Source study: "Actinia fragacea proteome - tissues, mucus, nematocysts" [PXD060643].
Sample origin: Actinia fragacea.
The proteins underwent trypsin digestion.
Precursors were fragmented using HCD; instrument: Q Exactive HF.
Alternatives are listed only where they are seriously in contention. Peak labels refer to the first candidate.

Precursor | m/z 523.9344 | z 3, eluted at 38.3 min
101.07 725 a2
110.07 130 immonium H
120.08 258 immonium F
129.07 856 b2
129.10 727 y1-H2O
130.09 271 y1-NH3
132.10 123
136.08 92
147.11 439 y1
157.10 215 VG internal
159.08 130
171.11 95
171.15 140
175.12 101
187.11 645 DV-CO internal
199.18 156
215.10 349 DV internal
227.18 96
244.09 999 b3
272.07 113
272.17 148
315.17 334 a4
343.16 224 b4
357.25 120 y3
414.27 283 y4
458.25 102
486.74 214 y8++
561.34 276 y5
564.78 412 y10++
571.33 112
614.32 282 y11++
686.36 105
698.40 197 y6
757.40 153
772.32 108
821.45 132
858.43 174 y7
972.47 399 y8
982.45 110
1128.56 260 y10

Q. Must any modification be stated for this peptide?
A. Yes. Present: carbamidomethylation on C9.

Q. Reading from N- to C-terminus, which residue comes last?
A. Lysine (K)

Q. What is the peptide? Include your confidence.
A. GADVVGVNC[Carbamidomethyl]HFGPIK
Reliability: 99%

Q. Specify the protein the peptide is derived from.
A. Betaine--homocysteine S-methyltransferase 1-like (LOC116294619, A0A6P8HSE7, Actinia tenebrosa), residues 203 to 217.

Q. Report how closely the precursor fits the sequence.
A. Calculated m/z: 523.9329; error: +2.8 ppm.

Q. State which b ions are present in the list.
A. b2, b3 and b4.

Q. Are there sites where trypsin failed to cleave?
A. None were missed.